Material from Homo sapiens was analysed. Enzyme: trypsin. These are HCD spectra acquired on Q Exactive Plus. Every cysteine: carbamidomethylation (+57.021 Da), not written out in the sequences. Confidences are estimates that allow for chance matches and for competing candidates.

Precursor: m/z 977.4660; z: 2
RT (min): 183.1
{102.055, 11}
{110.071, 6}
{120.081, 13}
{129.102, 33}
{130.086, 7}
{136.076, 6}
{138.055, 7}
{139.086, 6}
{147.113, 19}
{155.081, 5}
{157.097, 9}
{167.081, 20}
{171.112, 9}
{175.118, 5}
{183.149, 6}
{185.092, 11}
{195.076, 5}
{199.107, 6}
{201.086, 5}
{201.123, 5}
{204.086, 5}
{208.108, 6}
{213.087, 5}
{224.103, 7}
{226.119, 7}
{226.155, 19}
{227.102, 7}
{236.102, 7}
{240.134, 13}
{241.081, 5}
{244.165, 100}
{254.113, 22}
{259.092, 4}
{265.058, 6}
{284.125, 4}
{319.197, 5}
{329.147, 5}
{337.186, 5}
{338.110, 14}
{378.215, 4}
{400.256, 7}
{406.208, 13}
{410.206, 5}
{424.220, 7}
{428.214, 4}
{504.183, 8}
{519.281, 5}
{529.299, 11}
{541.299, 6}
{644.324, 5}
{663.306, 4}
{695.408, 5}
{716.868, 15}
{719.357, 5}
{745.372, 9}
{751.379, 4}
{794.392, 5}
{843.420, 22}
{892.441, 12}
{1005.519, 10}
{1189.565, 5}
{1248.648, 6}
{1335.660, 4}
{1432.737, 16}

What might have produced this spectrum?
* VAS[+79.9663]PSPSGSVLFTDEGVPK (90%)
* VASPS[+79.9663]PSGSVLFTDEGVPK (5%)

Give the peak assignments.
* 102.055 = imm E
* 120.081 = imm F
* 129.102 = y1-18
* 130.086 = y1-17
* 147.113 = y1
* 157.097 = internal GV
* 167.081 = internal PS-18
* 171.112 = b2
* 185.092 = internal PS
* 226.155 = y2-18
* 240.134 = b3-98
* 244.165 = y2
* 265.058 = internal S[+79.9663]P
* 329.147 = internal SPSG
* 337.186 = b4-98
* 338.110 = b3
* 400.256 = y4
* 424.220 = b5-98
* 428.214 = internal PSGSV
* 504.183 = b5-18
* 529.299 = y5
* 541.299 = internal PSGSVL
* 644.324 = y6
* 716.868 = y14^2+
* 745.372 = y7
* 751.379 = y15-18^2+
* 843.420 = y17-98^2+
* 892.441 = y8
* 1005.519 = y9
* 1248.648 = y12
* 1432.737 = y14

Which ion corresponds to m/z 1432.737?
m/z 1432.737 is assigned as y14, that is, the last 14 residues (PSGSVLFTDEGVPK), charge 1+.